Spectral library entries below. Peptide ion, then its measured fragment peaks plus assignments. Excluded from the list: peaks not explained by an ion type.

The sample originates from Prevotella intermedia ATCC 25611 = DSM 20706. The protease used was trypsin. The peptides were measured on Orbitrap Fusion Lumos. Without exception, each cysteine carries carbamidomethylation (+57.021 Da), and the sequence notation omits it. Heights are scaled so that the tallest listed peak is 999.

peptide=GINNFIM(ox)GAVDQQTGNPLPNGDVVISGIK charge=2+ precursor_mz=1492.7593
147.112 50 y1
229.092 55 int NN
262.119 42 int NF
317.219 73 y3
376.161 56 int NNF
384.149 58 int PNGD
404.250 286 y4
483.219 71 int PNGDV
517.334 238 y5
529.241 95 b5-NH3
546.268 131 b5
582.286 118 int PNGDVV
616.403 202 y6
642.328 68 b6-NH3
659.347 39 b6
715.471 136 y7
887.518 119 y9
934.447 44 b9
1001.565 41 y10
1081.595 47 y11-NH3
1098.613 999 y11
1211.695 46 y12
1291.735 44 y13-NH3
1308.750 479 y13
1479.809 110 y15
1580.860 93 y16
1819.959 43 y18-NH3
Confidence: very high

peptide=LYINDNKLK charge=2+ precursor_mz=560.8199
86.096 207 immonium L/I
129.102 84 y1-H2O
136.075 449 immonium Y
147.112 130 y1
249.159 999 a2
260.197 144 y2
277.154 383 b2
422.747 158 y7++
502.334 104 y4
504.276 79 b4
617.361 138 y5
714.377 70 y6-NH3
731.404 600 y6
827.469 76 y7-NH3
844.487 907 y7
1007.547 170 y8
Confidence: very high

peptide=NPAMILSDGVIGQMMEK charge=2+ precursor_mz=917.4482
147.112 63 y1
169.097 132 int PA
184.107 59 a2
186.087 104 int GQ
195.076 164 b2-NH3
212.103 932 b2
258.146 77 y2-H2O
265.129 150 b3-H2O
266.113 380 b3-NH3
276.154 96 y2
283.140 999 b3
299.172 89 int IGQ
300.138 225 int PAM
316.169 74 int AMI
359.156 90 int SDGV
397.154 315 b4-NH3
407.196 191 y3
413.221 146 int PAMI
414.181 843 b4
448.166 67 int GQMM
499.270 108 a5
510.237 284 b5-NH3
526.305 66 int PAMIL
527.264 496 b5
538.236 316 y4
623.325 93 b6-NH3
640.347 110 b6
666.296 112 y5
723.316 875 y6
836.399 556 y7
899.432 77 b9
935.468 84 y8
992.489 451 y9
1107.515 276 y10
1194.548 904 y11
1290.615 67 y12-NH3
1307.632 755 y12
1420.715 361 y13
1551.754 217 y14
1622.788 85 y15
Confidence: very high

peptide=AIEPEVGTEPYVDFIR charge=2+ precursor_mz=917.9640
102.055 56 immonium E
136.075 71 immonium Y
157.133 268 a2
159.076 62 int GT
175.119 104 y1
185.128 237 b2
199.107 91 int EP-CO
227.102 444 int EP
326.171 186 int PEV
435.271 166 y3
550.296 104 y4
761.381 111 y13++
909.482 966 y7
1038.522 160 y8
1139.569 204 y9
1196.592 999 y10
1295.661 430 y11
1521.755 375 y13
Confidence: very high